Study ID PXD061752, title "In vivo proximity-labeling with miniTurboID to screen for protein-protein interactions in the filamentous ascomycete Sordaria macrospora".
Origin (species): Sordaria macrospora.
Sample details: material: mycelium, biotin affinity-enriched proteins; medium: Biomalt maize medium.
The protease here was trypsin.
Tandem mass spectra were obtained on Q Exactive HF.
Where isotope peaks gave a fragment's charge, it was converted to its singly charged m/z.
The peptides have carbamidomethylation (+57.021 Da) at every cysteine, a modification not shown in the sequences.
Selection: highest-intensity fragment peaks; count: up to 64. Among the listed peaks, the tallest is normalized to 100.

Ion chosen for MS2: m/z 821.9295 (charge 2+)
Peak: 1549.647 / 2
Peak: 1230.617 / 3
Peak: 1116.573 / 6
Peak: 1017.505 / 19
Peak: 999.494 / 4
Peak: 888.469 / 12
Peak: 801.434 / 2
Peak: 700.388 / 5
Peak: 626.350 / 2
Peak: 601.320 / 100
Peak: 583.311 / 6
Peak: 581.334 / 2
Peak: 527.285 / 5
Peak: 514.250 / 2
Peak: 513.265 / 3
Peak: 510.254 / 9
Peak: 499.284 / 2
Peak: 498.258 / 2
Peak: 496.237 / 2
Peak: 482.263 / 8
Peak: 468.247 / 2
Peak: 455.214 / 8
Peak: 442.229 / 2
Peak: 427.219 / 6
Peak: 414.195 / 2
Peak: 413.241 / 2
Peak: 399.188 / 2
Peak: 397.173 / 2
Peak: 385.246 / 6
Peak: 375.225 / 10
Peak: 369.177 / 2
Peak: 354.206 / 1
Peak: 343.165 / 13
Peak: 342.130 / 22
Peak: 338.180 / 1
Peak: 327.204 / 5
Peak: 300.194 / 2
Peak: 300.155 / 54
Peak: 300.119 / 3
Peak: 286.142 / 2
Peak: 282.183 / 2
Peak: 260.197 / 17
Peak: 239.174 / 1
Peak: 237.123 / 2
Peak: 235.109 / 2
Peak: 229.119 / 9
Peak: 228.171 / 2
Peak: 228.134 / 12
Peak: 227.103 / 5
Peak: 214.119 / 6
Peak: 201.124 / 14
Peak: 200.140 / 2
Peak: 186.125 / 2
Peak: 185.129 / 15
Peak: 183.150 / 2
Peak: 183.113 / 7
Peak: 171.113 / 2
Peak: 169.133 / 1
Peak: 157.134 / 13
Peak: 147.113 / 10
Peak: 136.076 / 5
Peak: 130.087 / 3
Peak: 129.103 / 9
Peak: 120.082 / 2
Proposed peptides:
1) LADLNVESTVPEDLK [near certain, 99%]
Molecular formula: C71H119N17O27
Calculated monoisotopic mass: 1641.8461 Da
Precursor error: -1.0 ppm
Share of listed intensity explained: 84%
Bonds covered: 12 of 14
Protein's organism: Sordaria macrospora
Residues the ladder does not order: L1-A2, P11-E12
Ion assignments: 147.113 y1+, 260.197 y2+, 375.225 y3+, 601.320 y5+, 700.388 y6+, 801.434 y7+, 888.469 y8+, 1017.505 y9+, 1116.573 y10+, 1230.617 y11+, 185.129 b2+, 300.155 b3+, 413.241 b4+, 527.285 b5+, 626.350 b6+, 129.103 y1-H2O+, 130.087 y1-NH3+, 583.311 y5-H2O+, 999.494 y9-H2O+, 510.254 b5-NH3+, 157.134 a2+, 385.246 a4+, 183.113 internal TV-H2O, 186.125 internal NV-CO, 200.140 internal LN-CO, 201.124 internal TV, 214.119 internal NV, 227.103 internal PE, 228.134 internal LN, 229.119 internal DL, 327.204 internal LNV, 342.130 internal PED, 427.219 internal TVPE, 442.229 internal DLNV, 455.214 internal PEDL